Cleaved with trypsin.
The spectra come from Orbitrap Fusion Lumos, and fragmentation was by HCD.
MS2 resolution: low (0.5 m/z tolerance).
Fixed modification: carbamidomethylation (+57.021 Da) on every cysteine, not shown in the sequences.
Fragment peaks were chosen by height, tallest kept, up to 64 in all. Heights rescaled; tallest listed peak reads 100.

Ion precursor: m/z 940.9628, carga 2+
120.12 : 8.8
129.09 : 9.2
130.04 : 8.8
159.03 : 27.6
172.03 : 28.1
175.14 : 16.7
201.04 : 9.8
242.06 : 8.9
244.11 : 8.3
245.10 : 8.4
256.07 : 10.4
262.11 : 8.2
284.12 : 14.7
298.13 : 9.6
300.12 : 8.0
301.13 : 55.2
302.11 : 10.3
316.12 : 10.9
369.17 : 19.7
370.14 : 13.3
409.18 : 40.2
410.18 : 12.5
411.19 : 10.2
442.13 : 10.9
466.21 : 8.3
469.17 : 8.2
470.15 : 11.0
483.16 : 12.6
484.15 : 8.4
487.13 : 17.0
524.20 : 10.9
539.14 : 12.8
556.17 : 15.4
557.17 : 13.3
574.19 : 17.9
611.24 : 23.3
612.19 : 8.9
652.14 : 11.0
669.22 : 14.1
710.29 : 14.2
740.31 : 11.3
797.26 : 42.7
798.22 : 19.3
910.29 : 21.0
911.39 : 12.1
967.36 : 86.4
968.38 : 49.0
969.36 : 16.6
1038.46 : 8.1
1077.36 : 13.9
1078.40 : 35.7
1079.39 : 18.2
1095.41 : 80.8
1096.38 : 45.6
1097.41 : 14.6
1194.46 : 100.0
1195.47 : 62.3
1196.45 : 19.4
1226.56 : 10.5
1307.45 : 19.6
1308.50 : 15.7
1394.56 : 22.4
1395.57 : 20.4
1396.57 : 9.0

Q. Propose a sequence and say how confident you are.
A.
1. NGEWSIVQGLSVSDFSR (99%)

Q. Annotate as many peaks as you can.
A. 1194.46 = y(11) | 967.36 = y(9) | 1095.41 = y(10) | 1195.47 = y(11) isotope | 301.13 = b(3) | 968.38 = y(9) isotope | 1096.38 = y(10) isotope | 797.26 = y(7) | 409.18 = y(3) | 1078.40 = y(10)-NH3 | 172.03 = b(2) | 159.03 = imm W | 611.24 = y(5) | 1394.56 = y(13) | 910.29 = y(8) | 1395.57 = y(13) isotope | 798.22 = y(7) isotope | 1079.39 = y(10)-NH3 isotope | 574.19 = b(5) | 487.13 = b(4) | 175.14 = y(1) | 556.17 = b(5)-H2O | 284.12 = b(3)-NH3 | 710.29 = y(6) | 669.22 = b(6)-H2O | 410.18 = y(3) isotope | 911.39 = y(8) isotope | 470.15 = b(4)-NH3 | 524.20 = y(4) | 612.19 = y(5) isotope | 120.12 = imm F | 245.10 = y(2)-NH3 | 469.17 = b(4)-H2O | 262.11 = y(2)

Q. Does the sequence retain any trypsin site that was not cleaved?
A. Zero missed sites.

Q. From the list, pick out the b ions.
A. b2, b3, b4 and b5.

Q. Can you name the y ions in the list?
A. y1, y2, y3, y4, y5, y6, y7, y8, y9, y10, y11 and y13.